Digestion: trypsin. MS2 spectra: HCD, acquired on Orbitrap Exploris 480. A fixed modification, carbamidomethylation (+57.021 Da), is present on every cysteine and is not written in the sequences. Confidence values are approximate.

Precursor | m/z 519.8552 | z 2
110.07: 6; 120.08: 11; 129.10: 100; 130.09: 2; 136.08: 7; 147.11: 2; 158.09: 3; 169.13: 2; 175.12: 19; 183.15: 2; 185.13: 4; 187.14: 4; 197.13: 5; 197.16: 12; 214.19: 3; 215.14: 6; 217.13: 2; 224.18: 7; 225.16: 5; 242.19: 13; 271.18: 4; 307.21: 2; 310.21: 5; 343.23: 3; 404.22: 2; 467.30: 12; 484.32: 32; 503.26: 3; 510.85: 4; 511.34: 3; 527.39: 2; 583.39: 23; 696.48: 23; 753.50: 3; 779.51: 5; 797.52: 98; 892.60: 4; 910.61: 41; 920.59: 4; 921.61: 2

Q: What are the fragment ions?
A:
158.09: y1-NH3
169.13: internal-VP-CO
175.12: y1
187.14: internal-LT-CO
197.13: internal-VP
214.19: a2
215.14: internal-LT
224.18: b2-H2O
225.16: b2-NH3
242.19: b2
271.18: y2-NH3
310.21: internal-IVP
343.23: b3
467.30: y4-NH3
484.32: y4
510.85: precursor-H2O++
511.34: precursor-NH3++
583.39: y5
696.48: y6
779.51: y7-H2O
797.52: y7
892.60: y8-H2O
910.61: y8

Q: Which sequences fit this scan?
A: KLTIVPVLR
How sure: 0.99

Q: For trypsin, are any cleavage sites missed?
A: 1 in total, after K1.

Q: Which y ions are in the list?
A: y1, y4, y5, y6, y7 and y8.